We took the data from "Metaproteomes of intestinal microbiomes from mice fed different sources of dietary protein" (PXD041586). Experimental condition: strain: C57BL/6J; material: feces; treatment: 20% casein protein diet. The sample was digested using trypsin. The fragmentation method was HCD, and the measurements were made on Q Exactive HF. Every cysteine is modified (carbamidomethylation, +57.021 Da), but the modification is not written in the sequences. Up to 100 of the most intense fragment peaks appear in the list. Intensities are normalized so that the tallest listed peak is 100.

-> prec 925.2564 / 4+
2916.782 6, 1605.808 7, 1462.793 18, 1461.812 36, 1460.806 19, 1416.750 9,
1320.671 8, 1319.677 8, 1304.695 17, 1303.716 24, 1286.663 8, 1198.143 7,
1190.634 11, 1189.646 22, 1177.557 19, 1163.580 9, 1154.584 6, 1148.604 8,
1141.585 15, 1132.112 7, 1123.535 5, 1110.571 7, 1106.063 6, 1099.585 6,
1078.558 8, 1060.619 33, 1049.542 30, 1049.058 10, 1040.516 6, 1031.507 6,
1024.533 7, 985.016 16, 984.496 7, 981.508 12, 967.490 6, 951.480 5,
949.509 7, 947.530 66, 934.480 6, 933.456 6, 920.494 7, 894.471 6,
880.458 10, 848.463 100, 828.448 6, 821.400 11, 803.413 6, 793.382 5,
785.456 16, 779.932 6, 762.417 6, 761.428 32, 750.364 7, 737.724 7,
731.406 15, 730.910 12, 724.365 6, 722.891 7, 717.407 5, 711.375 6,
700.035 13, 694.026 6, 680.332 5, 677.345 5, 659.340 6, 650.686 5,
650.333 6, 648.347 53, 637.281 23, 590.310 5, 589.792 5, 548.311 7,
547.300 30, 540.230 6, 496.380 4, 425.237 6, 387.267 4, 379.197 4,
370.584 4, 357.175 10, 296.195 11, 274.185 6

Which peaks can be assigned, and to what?
274.185 -> y2+ | 296.195 -> b3-H2O+ | 357.175 -> internal-LNE | 379.197 -> internal-PPPS | 387.267 -> y3+ | 540.230 -> internal-PPSEE | 547.300 -> y4+ | 637.281 -> internal-PPPSEE | 648.347 -> y5+ | 659.340 -> b6-H2O+ | 677.345 -> b6+ | 722.891 -> b13-NH3++ | 731.406 -> b13++ | 761.428 -> y6+ | 779.932 -> b14++ | 828.448 -> b15++ | 848.463 -> y7+ | 920.494 -> b17++ | 947.530 -> y8+ | 981.508 -> b9-H2O+ | 985.016 -> b18++ | 1049.542 -> b19++ | 1060.619 -> y9+ | 1110.571 -> y20-NH3++ | 1141.585 -> b21++ | 1189.646 -> y10+ | 1198.143 -> b22++ | 1286.663 -> y11-NH3+ | 1303.716 -> y11+ | 1319.677 -> b24++ | 1416.750 -> b26-H2O++ | 1461.812 -> b13+ | 1462.793 -> y26++

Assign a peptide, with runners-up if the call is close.
#1 ITVN[Deamidated]TFPPQVHLLPPPSEELALNELVSLTCLVR	95%

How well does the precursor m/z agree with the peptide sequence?
Calc. m/z 925.2523, error +4.4 ppm.

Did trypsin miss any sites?
None present.

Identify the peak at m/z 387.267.
The identity of the m/z 387.267 peak is y3+: the last 3 residues (LVR), charge 1+.

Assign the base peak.
Ion y7+ is the peak at m/z 848.463: the last 7 residues (SLTCLVR), charge 1+.